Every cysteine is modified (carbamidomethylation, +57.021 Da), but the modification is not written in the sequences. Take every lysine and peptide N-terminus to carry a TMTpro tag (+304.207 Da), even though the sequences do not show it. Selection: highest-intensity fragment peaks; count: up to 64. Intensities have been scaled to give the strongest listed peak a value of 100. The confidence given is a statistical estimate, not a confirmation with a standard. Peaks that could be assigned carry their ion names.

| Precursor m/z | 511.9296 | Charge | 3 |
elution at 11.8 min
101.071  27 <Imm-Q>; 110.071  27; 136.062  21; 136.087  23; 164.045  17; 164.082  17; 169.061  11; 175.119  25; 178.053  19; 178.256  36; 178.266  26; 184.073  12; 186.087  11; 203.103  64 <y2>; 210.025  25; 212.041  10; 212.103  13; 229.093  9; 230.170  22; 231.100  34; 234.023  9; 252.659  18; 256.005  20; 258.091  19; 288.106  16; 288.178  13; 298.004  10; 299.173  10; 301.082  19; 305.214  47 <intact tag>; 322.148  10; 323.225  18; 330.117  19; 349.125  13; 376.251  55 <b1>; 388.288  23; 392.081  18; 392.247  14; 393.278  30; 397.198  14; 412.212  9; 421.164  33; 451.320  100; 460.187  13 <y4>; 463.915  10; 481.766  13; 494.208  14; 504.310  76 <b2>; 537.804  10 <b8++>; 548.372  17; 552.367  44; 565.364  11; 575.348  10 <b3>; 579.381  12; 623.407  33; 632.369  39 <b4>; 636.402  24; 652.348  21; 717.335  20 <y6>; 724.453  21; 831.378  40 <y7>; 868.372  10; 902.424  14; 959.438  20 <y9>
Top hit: AQAGANTRPCPS
Confidence in the match: firm, 99%
Chemical formula: C56[13C]7H105N19[15N]2O21S | Intensity explained: 29% | Backbone bonds with an ion: 8 of 11 | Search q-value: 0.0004 | Protein: Basement membrane-specific heparan sulfate proteoglycan core protein (Hspg2, Q05793) | Protein positions: 3696-3707 | Species: Mus musculus | Measured neutral mass: 1532.767 Da | Residues whose order the peaks leave open: T7-R8, P9-C10, P11-S12

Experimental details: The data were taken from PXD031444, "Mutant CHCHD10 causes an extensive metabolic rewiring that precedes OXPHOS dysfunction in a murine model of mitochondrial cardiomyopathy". Sample from Mus musculus. The digest was prepared with trypsin. Precursors were fragmented using HCD; instrument: Orbitrap Fusion Lumos.